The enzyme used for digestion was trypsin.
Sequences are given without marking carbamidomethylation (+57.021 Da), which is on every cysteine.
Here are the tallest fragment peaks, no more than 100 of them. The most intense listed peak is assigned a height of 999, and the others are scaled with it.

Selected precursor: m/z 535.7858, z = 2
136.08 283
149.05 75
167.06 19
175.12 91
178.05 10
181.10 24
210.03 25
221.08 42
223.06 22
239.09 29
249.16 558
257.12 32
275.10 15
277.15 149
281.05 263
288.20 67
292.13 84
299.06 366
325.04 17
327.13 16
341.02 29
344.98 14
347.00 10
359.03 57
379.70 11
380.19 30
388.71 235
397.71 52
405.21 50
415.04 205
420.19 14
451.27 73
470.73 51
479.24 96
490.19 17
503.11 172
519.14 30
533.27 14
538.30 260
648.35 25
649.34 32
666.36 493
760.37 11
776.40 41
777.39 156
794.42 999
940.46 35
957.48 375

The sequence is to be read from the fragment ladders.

A neutral mass of 1069.557 Da follows from the precursor at m/z 535.7858 with charge 2+.

The y series goes from the C-terminus, and its starting value is water plus a proton (19.018):
y1 175.12: +156.10 = R
y2 288.20: +113.08 = L/I
y3 451.27: +163.07 = Y
y4 538.30: +87.03 = S
y5 666.36: +128.06 = Q
y6 794.42: +128.06 = Q
y7 957.48: +163.06 = Y
From the final y ion to the whole peptide (MH+): 113.08 = L/I

b ladder, starting at 1.007 for a proton, read from the N-terminus:
b2 277.15: +276.14 = a gap, perhaps L/I + Y
b3 405.21: +128.06 = Q
b4 533.27: +128.06 = Q

Match = IYQQSYLR, mass (calc.) = 1069.556 Da. Caveat: nothing in these steps tells L from I.

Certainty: very strong, 99%
What each peak is:
m/z 175.12: y1
m/z 288.20: y2
m/z 451.27: y3
m/z 538.30: y4
m/z 666.36: y5
m/z 794.42: y6
m/z 397.71: y6²⁺
m/z 957.48: y7
m/z 479.24: y7²⁺
m/z 277.15: b2
m/z 405.21: b3
m/z 533.27: b4
m/z 648.35: y5-H2O
m/z 649.34: y5-NH3
m/z 776.40: y6-H2O
m/z 777.39: y6-NH3
m/z 388.71: y6-H2O²⁺
m/z 940.46: y7-NH3
m/z 470.73: y7-NH3²⁺
m/z 249.16: a2
m/z 257.12: internal QQ
m/z 292.13: internal YQ
m/z 420.19: internal YQQ
m/z 136.08: imm(Y)